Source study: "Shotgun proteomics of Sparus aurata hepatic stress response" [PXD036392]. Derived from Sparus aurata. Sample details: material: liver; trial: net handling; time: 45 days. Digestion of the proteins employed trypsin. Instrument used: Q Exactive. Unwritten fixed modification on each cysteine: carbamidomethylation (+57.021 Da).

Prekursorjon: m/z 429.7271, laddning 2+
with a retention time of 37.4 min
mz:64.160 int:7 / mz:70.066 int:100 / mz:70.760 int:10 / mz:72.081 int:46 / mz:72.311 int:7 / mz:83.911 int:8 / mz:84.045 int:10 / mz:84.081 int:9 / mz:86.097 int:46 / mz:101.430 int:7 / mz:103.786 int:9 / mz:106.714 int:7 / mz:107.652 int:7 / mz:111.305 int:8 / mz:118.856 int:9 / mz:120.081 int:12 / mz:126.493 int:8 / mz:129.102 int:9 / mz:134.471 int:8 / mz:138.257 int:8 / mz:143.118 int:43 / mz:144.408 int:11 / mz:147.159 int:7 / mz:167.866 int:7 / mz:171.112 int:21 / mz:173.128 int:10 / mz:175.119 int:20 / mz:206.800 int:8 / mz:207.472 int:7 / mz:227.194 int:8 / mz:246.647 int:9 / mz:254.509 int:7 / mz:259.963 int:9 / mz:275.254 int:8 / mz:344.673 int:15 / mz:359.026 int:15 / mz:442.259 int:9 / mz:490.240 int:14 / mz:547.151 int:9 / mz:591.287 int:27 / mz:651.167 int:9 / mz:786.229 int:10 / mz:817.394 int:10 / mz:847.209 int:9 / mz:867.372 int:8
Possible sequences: {"AVPTWER": 0.90}
Calculated mass: 857.4396 Da
Mass error: +0.1 ppm
Matched intensity: 46%
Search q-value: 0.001
Source protein: vitamin-K-epoxide reductase (warfarin-sensitive) (vkorc1, A0A671YEJ2)
Protein's organism: Sparus aurata
Assignments: [(175.12, "y1"), (490.24, "y3"), (591.29, "y4"), (344.67, "y5++"), (171.11, "b2"), (143.12, "a2"), (70.07, "Imm-P"), (72.08, "Imm-V"), (84.05, "Imm-E-H2O")]